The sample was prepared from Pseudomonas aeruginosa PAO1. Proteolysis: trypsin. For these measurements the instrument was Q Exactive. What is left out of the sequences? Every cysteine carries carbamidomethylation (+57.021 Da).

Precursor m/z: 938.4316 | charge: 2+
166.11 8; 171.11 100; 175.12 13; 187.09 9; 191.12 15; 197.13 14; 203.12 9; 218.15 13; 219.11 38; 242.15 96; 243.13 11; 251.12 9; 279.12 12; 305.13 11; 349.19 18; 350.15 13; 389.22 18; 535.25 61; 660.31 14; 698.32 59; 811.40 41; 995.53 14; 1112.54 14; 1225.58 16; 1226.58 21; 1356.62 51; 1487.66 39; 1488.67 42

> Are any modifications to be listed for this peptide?
Negative.

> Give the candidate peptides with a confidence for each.
AVAFMMDDALLYGEMAK
Match probability: 90%

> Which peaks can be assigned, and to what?
b2 (171.11), int. AF-28 (191.12), y2 (218.15), int. AF (219.11), b3 (242.15), int. FM-28 (251.12), int. FM (279.12), y3 (349.19), b4 (389.22), y5 (535.25), y6 (698.32), y7 (811.40), y9 (995.53), y11 (1225.58), y11+i (1226.58), y12 (1356.62), y13 (1487.66), y13+i (1488.67)